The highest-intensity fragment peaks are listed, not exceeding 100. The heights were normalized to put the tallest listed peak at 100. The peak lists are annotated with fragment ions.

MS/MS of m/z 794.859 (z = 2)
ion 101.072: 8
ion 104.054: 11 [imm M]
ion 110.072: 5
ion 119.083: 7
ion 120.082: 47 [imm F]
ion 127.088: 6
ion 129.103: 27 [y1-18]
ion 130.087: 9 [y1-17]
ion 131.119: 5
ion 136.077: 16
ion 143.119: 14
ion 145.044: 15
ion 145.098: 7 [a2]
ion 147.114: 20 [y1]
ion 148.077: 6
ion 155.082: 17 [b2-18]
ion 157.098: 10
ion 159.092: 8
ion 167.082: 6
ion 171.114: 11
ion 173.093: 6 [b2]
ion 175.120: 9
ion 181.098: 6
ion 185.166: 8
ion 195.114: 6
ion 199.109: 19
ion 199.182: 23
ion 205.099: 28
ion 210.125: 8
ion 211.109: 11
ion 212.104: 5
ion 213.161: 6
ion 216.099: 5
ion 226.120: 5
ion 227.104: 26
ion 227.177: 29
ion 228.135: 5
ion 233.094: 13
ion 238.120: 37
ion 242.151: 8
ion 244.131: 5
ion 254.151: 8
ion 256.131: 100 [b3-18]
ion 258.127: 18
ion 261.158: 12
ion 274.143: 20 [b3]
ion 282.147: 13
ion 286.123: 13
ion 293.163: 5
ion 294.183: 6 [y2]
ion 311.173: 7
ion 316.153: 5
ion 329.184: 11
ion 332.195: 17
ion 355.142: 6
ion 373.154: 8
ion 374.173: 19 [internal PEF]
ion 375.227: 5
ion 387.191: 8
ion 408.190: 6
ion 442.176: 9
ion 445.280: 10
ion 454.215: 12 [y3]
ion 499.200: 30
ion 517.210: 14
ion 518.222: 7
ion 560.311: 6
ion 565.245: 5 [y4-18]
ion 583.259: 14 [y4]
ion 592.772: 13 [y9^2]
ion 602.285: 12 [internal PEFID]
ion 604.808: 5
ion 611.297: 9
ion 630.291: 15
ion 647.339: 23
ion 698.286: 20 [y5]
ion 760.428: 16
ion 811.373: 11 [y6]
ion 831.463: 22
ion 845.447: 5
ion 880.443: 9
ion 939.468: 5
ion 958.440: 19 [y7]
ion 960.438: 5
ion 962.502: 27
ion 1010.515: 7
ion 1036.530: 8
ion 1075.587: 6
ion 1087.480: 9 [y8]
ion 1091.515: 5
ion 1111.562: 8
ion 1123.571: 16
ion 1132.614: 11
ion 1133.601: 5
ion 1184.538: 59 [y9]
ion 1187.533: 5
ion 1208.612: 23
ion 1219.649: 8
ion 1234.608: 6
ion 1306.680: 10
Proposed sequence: ATTMPEFIDEC[+57.0215]FK, almost certain
Mods: carbamidomethylation on C11
Monoisotopic mass: 1587.6949 Da
Explained intensity: 35%
Order not fixed by the main ion series: A1-T2

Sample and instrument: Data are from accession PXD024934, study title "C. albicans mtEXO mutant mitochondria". Source species: Candida albicans. Sample details: material: isolated mitochondria; extract: FASP trypsin digest. Protease used: trypsin. Run on LTQ Orbitrap Elite, fragmented with HCD.